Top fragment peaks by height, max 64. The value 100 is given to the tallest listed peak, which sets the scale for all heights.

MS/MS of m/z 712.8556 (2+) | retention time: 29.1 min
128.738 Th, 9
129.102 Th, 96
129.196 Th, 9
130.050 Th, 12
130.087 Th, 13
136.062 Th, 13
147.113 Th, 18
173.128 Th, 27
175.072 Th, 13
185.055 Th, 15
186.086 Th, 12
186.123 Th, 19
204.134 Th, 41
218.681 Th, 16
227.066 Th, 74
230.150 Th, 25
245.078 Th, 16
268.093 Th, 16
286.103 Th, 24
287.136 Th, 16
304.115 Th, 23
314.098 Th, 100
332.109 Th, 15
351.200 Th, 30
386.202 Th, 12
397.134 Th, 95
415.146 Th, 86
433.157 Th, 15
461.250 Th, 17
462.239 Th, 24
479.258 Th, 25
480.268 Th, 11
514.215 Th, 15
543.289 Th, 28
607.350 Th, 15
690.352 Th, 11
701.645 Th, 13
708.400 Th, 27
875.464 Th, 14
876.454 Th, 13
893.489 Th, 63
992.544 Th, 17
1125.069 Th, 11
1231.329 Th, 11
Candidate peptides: {"(ac)-SDSTVGQTKQFGK": "high"}
Mods: acetylation on the N-terminus | Calculated mass: 1423.6943 Da | Precursor error: +1.6 ppm | Backbone bonds with an ion: 11 of 12 | Measured neutral mass: 1423.697 Da | Stretches of unproven order: G6-Q7
Peak identities:
147.113 → y1+
204.134 → y2+
351.200 → y3+
479.258 → y4+
607.350 → y5+
708.400 → y6+
893.489 → y8+
992.544 → y9+
130.050 → b1+
245.078 → b2+
332.109 → b3+
433.157 → b4+
129.102 → y1-H2O+
130.087 → y1-NH3+
186.123 → y2-H2O+
461.250 → y4-H2O+
462.239 → y4-NH3+
875.464 → y8-H2O+
876.454 → y8-NH3+
227.066 → b2-H2O+
314.098 → b3-H2O+
415.146 → b4-H2O+
514.215 → b5-H2O+
304.115 → a3+
186.086 → GQ internal
230.150 → TK internal
287.136 → GQT internal
386.202 → TVGQ internal

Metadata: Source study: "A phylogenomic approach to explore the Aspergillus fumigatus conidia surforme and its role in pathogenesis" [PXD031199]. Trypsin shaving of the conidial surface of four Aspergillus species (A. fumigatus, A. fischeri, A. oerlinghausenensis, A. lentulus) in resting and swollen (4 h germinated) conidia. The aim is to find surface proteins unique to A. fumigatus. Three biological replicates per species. Experimental condition: material: conidial surface peptides (trypsin shaving); medium: potato dextrose agar. Proteolysis: trypsin. MS used: Q Exactive HF.